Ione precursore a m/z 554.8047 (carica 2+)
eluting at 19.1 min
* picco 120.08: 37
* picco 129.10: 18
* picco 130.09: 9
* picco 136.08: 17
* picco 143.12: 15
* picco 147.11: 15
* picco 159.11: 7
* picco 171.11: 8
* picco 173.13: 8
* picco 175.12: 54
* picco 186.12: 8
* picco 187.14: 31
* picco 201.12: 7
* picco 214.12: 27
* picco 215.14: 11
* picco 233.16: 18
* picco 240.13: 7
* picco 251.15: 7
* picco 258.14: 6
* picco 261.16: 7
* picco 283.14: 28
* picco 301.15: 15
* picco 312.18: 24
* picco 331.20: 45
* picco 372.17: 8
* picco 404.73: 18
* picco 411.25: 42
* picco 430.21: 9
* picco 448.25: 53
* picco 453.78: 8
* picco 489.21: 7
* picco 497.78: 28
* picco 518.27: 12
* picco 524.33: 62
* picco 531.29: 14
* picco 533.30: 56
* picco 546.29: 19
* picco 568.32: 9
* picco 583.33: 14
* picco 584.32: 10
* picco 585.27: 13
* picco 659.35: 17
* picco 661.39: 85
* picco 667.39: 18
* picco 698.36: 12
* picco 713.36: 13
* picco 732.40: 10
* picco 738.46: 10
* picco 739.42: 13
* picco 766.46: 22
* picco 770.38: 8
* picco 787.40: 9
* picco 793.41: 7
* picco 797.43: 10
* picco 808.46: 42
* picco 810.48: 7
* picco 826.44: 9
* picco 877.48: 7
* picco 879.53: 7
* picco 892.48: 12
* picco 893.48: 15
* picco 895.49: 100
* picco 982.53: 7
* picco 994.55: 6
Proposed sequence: [Carbamyl]-AVSFHLVHR (0.99)
Modifications: carbamylation on the N-terminus; Formula: C50H77N17O12; Calculated monoisotopic mass: 1107.5938 Da; Precursor mass error: +1.0 ppm; Intensity explained: 59%; Bonds covered: 8 of 8; From protein: Protein LTV1 homolog (LTV1, Q96GA3); Neutral mass: 1107.595 Da; Residues the ladder does not order: none
Annotation: 120.08 (imm F), 175.12 (y1), 186.12 (a2), 214.12 (b2), 251.15 (internal HL), 283.14 (b3-18), 301.15 (b3), 312.18 (y2), 331.20 (y5(2+)), 372.17 (internal SFH), 404.73 (y6(2+)), 411.25 (y3), 430.21 (b4-18), 448.25 (y7(2+)), 497.78 (y8(2+)), 524.33 (y4), 546.29 (precursor-17(2+)), 661.39 (y5), 698.36 (b6), 797.43 (b7), 808.46 (y6), 877.48 (y7-18), 895.49 (y7), 994.55 (y8)

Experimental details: The sample was sourced from Homo sapiens. Conditions of this sample: run type: fraction series; strain: HEK293; material: cells; fraction: 19. The proteins had been digested by trypsin. How were the ions fragmented? By HCD.